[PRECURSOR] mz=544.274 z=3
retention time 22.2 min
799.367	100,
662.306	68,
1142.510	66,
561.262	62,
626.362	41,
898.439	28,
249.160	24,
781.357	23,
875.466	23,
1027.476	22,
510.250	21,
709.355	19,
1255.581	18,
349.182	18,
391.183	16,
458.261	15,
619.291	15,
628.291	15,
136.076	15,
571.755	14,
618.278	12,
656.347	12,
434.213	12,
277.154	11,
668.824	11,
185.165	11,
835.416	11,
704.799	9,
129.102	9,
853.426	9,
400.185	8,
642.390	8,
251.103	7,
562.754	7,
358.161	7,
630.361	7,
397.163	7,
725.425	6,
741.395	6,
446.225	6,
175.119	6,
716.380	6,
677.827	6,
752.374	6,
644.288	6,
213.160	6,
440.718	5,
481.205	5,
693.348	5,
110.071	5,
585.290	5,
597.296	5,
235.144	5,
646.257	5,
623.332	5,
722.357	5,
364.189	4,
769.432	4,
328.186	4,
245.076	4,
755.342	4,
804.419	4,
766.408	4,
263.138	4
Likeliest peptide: IYVIDEVHTPDSSR (prob. 0.99)
Elemental formula: C71H111N19O25 | Monoisotopic mass: 1629.7999 Da | Bond coverage: 10 of 13 | From protein: Phosphoribosylaminoimidazole-succinocarboxamide synthase, chloroplastic (PPAR00522_LOCUS7630, A0A7S0UT39) | Location: 264-277
Assignments:
175.119 → y1
349.182 → y3
561.262 → y5
662.306 → y6
799.367 → y7
400.185 → y7^2
898.439 → y8
1027.476 → y9
1142.510 → y10
571.755 → y10^2
1255.581 → y11
628.291 → y11^2
677.827 → y12^2
277.154 → b2
644.288 → y6-H2O
781.357 → y7-H2O
391.183 → y7-H2O^2
440.718 → y8-H2O^2
562.754 → y10-H2O^2
619.291 → y11-H2O^2
668.824 → y12-H2O^2
249.160 → a2
185.165 → internal-VI-CO
213.160 → internal-VI
235.144 → internal-YV-CO
245.076 → internal-DE
263.138 → internal-YV
328.186 → internal-VID
358.161 → internal-IDE
481.205 → internal-DEVH
110.071 → immonium H
136.076 → immonium Y

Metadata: Organism of origin: Polytomella sp. SAG 198.80. Conditions of this sample: strain: SAG 198.80; material: cells; medium: HBP medium with butyrate (1 gC/L); time: exponential growth phase. Protein cleavage by trypsin. The mass spectrometer was Q Exactive HF.